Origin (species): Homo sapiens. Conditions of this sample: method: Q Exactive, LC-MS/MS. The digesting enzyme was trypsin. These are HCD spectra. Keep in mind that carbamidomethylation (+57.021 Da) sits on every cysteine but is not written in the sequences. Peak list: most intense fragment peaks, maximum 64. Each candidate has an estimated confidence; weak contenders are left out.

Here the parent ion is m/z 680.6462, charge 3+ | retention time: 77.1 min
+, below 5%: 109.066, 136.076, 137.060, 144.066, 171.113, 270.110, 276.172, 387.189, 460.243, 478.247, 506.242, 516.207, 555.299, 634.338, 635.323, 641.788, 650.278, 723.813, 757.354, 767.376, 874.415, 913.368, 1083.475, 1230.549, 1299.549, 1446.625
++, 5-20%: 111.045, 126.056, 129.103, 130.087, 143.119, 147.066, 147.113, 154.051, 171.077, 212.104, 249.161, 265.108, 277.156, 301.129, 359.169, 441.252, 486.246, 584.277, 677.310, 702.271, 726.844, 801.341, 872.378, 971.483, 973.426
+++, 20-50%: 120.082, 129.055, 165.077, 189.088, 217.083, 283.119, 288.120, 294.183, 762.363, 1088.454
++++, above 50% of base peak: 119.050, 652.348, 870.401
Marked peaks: immonium F at 120.082 | y1-H2O at 129.103 | y1-NH3 at 130.087 | immonium Y at 136.076 | internal AV-CO at 143.119 | y1 at 147.113 | internal AV at 171.113 | internal SE-CO at 189.088 | internal PN at 212.104 | internal SE at 217.083 | internal SEA-H2O at 270.110 | y2-H2O at 276.172 | y2-NH3 at 277.156 | b2-H2O at 283.119 | internal SEA at 288.120 | y2 at 294.183 | b2 at 301.129 | internal SEAV at 387.189 | y3 at 441.252 | b9-H2O^2 at 506.242 | internal DRED at 516.207 | y4 at 555.299 | y9^2 at 584.277 | y5-NH3 at 635.323 | y10^2 at 641.788 | y5 at 652.348 | y11^2 at 677.310 | y12^2 at 726.844 | y13^2 at 762.363 | y6 at 767.376 | y15^2 at 870.401
Sequence: HYSEAVADREDDPNFFK
How sure: secure, 99%
Other candidates: -
Formula: C90H126N24O31
Calculated mass: 2038.9021 Da
Mass error: +7.2 ppm
Cleavages seen: 12 of 16
Protein's organism: Homo sapiens
Residues whose order the peaks leave open: H1-Y2, S3-E4, R9-D11